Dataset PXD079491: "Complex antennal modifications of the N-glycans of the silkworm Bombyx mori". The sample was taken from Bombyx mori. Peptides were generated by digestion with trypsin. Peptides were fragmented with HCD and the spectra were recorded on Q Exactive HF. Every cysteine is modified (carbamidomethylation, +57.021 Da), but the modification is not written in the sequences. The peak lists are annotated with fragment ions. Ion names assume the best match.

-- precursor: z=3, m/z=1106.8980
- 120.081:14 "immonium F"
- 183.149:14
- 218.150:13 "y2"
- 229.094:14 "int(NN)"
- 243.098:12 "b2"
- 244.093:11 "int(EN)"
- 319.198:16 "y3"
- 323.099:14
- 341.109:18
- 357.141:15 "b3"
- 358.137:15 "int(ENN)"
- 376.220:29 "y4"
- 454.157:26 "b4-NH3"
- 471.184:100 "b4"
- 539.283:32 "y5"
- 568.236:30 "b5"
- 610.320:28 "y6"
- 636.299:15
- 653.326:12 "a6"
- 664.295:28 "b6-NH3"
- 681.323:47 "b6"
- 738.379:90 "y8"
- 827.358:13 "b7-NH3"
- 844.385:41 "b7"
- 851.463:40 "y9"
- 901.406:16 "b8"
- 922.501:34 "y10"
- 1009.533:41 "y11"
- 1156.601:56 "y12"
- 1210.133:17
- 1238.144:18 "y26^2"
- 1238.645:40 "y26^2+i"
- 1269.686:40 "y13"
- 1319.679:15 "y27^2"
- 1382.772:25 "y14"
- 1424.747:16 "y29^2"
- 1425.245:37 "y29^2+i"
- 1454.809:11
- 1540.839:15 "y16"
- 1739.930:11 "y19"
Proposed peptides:
1) [+42.0106]-AENNPIYGPFFGVMGAASAIIFSALGAAYGTAK	confident
Molecular formula: C154H228N36O44S
Calculated monoisotopic mass: 3317.6431 Da
Precursor error: +8.8 ppm
Share of listed intensity explained: 92%
Bond coverage: 21 of 32
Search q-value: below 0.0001
Protein: V-type proton ATPase proteolipid subunit (VATPc, Q1HQ99)
Position in protein: 2-34
Taxon: Bombyx mori
Neutral mass: 3317.672 Da
Stretches of unproven order: A1-E2, P9-M14, G15-A17, S18-A19, G26-A27, A32-K33